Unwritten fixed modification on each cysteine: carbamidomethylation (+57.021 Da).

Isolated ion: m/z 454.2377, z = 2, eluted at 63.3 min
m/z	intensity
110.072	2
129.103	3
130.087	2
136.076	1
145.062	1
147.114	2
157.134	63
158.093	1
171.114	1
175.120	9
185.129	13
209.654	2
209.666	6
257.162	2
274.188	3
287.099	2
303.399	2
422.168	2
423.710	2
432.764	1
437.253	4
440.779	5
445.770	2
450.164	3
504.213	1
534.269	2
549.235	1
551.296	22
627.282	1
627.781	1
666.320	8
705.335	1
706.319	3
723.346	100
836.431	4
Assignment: ALGDNYVR
Est. probability: 99%
PTMs: none; Calculated monoisotopic mass: 906.4559 Da; Precursor mass error: +5.4 ppm; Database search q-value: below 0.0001; Protein match: Succinate dehydrogenase assembly factor 3, mitochondrial (Sdhaf3, Q8SZ16); Residues: 35-42; Organism: Drosophila melanogaster; Residues whose order the peaks leave open: none
Ions assigned:
immonium Y: 136.076
a2: 157.134
y1-17: 158.093
LG internal: 171.114
y1: 175.120
b2: 185.129
y2-17: 257.162
y2: 274.188
GDN internal: 287.099
y3: 437.253
GDNY internal: 450.164
y4-17: 534.269
y4: 551.296
y5: 666.320
y6-18: 705.335
y6-17: 706.319
y6: 723.346
y7: 836.431

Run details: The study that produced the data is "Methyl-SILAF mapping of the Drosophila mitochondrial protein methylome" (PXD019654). Taxon: Drosophila melanogaster. Protease for the digest: trypsin. The fragmentation method was HCD.